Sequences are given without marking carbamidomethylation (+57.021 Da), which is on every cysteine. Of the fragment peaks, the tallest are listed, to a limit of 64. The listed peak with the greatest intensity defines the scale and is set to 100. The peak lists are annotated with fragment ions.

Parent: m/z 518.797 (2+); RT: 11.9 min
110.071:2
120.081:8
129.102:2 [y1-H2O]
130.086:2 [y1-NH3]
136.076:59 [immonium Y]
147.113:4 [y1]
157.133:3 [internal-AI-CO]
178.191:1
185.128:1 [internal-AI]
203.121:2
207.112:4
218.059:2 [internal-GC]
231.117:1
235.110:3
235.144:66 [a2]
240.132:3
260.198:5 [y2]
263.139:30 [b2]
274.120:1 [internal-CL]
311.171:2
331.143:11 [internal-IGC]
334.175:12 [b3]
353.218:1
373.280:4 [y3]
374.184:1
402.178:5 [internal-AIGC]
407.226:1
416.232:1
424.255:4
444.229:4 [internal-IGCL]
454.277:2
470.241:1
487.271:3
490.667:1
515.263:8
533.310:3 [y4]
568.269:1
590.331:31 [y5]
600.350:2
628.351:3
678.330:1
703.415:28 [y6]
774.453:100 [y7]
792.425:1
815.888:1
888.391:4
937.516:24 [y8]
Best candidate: VYAIGCLLK (99%)
Modified residues: only the fixed ones
Formula: C48H81N11O12S
Theoretical neutral mass: 1035.5787 Da
Backbone bonds with an ion: 8 of 8
Order not fixed by the main ion series: none

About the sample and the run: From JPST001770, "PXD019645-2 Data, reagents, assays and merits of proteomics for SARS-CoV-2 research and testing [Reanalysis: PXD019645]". The protein sample was treated with trypsin for digestion. The instrument used was Orbitrap Fusion Lumos.